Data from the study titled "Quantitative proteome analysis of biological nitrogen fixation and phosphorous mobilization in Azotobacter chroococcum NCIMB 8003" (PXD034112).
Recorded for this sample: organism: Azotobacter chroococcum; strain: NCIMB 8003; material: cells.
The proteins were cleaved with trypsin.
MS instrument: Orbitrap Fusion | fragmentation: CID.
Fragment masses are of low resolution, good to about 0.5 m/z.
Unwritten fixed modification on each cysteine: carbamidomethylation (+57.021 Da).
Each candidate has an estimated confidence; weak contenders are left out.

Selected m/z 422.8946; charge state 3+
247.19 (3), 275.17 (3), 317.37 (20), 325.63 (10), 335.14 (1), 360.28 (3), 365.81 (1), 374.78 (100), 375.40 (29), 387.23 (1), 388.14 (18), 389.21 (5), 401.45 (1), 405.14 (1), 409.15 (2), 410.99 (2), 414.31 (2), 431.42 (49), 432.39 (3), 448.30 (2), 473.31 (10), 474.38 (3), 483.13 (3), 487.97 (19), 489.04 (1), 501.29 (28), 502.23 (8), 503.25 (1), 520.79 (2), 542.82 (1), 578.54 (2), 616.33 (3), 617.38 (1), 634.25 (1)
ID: EYLIDGKLCR (0.99)
Modifications: only the fixed ones | Elemental formula: C55H91N15O17S | Monoisotopic mass: 1265.6438 Da | Cleavages seen: 5 of 9 | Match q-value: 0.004
What each peak is:
- y3, 448.30
- y5^2+, 317.37
- y6^2+, 374.78
- y7^2+, 431.42
- y8^2+, 487.97
- y8^3+, 325.63
- b2-18, 275.17
- b3-18, 388.14
- b4-18, 501.29
- b3-18 isotope, 389.21
- b4-18 isotope, 502.23